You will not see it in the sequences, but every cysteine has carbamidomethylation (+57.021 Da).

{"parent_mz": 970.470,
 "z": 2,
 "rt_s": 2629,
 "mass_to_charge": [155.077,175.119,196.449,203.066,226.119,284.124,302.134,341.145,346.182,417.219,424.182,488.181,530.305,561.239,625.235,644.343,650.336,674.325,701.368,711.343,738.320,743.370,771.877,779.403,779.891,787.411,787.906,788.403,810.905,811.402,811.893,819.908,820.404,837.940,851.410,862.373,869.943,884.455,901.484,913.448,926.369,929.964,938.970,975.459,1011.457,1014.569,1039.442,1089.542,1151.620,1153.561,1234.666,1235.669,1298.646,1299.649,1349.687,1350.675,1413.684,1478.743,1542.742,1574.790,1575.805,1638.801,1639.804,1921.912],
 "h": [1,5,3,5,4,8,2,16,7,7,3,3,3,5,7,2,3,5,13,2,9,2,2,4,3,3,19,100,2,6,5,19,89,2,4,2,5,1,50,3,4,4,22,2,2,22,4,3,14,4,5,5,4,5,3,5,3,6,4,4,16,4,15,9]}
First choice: DSVPGADM[+15.9949]HILSGNLAGNR [0.99]
Mods: oxidation on M8 | Calculated mass: 1938.9218 Da | Bond coverage: 14 of 18 | Organism: Sordaria macrospora | Precursor neutral mass: 1938.925 Da
Assigned peaks: 175.119 (y1) | 203.066 (b2) | 226.119 (PGA internal) | 284.124 (b3-H2O) | 302.134 (b3) | 341.145 (PGAD internal) | 346.182 (y3) | 417.219 (y4) | 488.181 (PGADM[+15.9949] internal) | 530.305 (y5) | 625.235 (PGADM[+15.9949]H internal) | 644.343 (y6) | 701.368 (y7) | 787.906 (y16-CH4SO^2+) | 788.403 (y8) | 810.905 (y16-H2O^2+) | 811.402 (y16-NH3^2+) | 819.908 (y16^2+) | 862.373 (b9-CH4SO) | 884.455 (y9-NH3) | 901.484 (y9) | 926.369 (b9) | 1011.457 (a10) | 1014.569 (y10) | 1039.442 (b10) | 1151.620 (y11) | 1234.666 (y12-CH4SO) | 1235.669 (y12-CH4SO isotope) | 1298.646 (y12) | 1299.649 (y12 isotope) | 1349.687 (y13-CH4SO) | 1413.684 (y13) | 1638.801 (y16)

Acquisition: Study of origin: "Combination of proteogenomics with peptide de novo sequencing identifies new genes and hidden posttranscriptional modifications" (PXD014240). The sample was sourced from Sordaria macrospora. Conditions of this sample: strain: R19027 (wild type); genotype: wild type; genome: PRJNA391581; material: mycelium; time: 7 days; medium: BMM liquid medium; method: trypsin digestion, pH 8. Digestion of the proteins employed trypsin.